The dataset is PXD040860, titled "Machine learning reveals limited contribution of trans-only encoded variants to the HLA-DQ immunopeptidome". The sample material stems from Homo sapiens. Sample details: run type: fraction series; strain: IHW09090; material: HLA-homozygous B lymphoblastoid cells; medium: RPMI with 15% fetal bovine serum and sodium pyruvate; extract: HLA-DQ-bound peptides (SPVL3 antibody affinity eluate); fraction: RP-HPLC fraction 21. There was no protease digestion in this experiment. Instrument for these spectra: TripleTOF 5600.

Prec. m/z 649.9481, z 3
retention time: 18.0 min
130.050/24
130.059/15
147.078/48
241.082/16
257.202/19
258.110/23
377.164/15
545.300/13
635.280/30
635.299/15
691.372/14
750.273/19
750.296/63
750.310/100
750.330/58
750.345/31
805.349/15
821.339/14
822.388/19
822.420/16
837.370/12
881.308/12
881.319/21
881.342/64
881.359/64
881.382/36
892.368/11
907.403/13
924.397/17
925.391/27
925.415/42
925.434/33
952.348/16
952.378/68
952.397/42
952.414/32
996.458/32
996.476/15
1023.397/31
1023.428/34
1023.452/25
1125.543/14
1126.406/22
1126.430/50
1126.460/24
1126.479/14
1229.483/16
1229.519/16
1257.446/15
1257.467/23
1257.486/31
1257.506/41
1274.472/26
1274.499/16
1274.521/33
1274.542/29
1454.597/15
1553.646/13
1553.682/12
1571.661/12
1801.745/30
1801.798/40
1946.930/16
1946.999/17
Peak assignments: y1-17 at 130.050 | y1 at 147.078 | y2-18 at 258.110 | y3 at 377.164 | b5 at 635.280 | y6 at 691.372 | b6 at 750.310 | y7 at 822.388 | b7 at 881.342 | b16-18^2+ at 892.368 | y8-18 at 907.403 | y8 at 925.415 | b8 at 952.378 | y9 at 996.458 | b9 at 1023.428 | b10 at 1126.430 | a11 at 1229.483 | b11 at 1257.467 | b13-18 at 1454.597 | b14-18 at 1553.646 | b14 at 1571.661 | b16 at 1801.745
Interpretation: AERYDDMAACMKSVTEQ
Est. probability: 99%
Modified residues: none; Chemical formula: C78H126N22O30S3; Backbone bonds with an ion: 9 of 16; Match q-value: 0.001; Source protein: 14-3-3 protein zeta/delta (YWHAZ, P63104); Species: Homo sapiens; Stretches of unproven order: A1-D5, K12-V14, T15-E16